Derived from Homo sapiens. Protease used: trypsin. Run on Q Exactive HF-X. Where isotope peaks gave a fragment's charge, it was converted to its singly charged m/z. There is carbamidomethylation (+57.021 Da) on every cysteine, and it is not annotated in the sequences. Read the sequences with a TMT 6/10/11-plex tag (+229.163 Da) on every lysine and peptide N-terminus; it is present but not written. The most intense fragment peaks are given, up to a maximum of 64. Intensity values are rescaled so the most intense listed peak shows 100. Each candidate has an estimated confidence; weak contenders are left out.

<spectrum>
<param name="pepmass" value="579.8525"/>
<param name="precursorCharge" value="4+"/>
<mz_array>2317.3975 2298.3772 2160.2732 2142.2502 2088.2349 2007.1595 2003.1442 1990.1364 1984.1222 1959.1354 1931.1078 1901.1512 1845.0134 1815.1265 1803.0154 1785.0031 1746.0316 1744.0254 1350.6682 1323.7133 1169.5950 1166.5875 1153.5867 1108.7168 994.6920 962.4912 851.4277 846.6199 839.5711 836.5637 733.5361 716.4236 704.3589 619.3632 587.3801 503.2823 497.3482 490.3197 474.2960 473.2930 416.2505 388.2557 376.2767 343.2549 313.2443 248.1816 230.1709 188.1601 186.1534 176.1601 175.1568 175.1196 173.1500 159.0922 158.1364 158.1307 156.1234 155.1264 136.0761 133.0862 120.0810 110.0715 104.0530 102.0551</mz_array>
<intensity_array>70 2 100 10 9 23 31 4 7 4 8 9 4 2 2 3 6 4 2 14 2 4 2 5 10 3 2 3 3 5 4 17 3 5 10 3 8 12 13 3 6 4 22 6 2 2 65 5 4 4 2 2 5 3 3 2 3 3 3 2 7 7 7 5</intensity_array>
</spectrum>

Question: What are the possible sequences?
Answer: WSSNFKDFLKK (very high)

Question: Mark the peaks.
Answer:
whole tag	230.1709
y1	376.2767
b7	1323.7133
y10	1901.1512
y4^2	497.3482
F immonium	120.0810
b1	416.2505
y5	1108.7168
a1	388.2557
y2	733.5361
b4	704.3589
W immonium	159.0922
y3	846.6199
b2	503.2823
b5	851.4277